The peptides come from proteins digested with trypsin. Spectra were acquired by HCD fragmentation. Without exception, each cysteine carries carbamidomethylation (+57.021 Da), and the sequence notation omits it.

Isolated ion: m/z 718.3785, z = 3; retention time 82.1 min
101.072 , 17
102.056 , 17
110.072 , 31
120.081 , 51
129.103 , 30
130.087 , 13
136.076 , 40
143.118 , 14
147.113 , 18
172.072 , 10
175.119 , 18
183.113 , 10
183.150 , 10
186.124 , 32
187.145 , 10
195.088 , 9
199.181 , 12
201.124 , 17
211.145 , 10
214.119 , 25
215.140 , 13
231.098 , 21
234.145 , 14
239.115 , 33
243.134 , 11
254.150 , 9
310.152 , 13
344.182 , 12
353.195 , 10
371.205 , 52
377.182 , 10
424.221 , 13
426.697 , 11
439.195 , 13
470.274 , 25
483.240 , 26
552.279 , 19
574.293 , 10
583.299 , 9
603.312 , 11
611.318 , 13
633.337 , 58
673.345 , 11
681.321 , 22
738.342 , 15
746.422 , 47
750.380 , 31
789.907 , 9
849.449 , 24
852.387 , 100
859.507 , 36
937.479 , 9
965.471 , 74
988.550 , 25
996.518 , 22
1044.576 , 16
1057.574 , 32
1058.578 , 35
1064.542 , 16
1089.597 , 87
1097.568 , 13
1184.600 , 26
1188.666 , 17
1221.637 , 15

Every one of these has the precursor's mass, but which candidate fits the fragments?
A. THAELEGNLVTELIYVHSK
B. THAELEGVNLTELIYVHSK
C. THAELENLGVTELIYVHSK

Answer: A

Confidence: confident, 99%
Peaks accounted for:
- immonium E, 102.056
- immonium H, 110.072
- y1-H2O, 129.103
- y1-NH3, 130.087
- immonium Y, 136.076
- y1, 147.113
- int GN, 172.072
- int VT-H2O, 183.113
- int VT, 201.124
- int EL-CO, 215.140
- int TE, 231.098
- y2, 234.145
- b2, 239.115
- int EL, 243.134
- b3, 310.152
- int TEL, 344.182
- y3-H2O, 353.195
- y3, 371.205
- b8 2+, 426.697
- b4, 439.195
- y4, 470.274
- b9 2+, 483.240
- b5, 552.279
- b11-H2O 2+, 574.293
- b11 2+, 583.299
- y5, 633.337
- b6, 681.321
- b7, 738.342
- y6, 746.422
- b8, 852.387
- y7, 859.507
- a9, 937.479
- b9, 965.471
- y8, 988.550
- b10, 1064.542
- y9, 1089.597
- y10, 1188.666